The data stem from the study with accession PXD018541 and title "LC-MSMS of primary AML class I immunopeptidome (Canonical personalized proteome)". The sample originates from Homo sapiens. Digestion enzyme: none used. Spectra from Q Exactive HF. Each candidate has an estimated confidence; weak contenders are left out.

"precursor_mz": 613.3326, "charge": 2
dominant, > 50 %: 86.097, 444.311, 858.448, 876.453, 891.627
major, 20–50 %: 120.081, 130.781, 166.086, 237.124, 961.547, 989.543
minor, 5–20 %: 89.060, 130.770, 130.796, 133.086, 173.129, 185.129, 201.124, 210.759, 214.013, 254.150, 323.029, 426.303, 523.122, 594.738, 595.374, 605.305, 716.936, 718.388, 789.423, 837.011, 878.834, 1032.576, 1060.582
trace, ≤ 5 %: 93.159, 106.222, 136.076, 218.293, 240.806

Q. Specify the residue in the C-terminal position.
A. Residue: phenylalanine (F).

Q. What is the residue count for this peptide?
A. It contains 11 residues.

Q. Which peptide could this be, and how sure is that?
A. RYPTSIASLAF
Probability correct: 99%

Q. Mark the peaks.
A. 166.086 is y1, 237.124 is y2, 605.305 is b5, 718.388 is b6, 789.423 is b7, 876.453 is b8, 989.543 is b9, 1060.582 is b10, 858.448 is b8-H2O, 961.547 is a9, 173.129 is int(SI-CO), 185.129 is int(IA), 201.124 is int(SI), 86.097 is imm. L/I, 120.081 is imm. F, 136.076 is imm. Y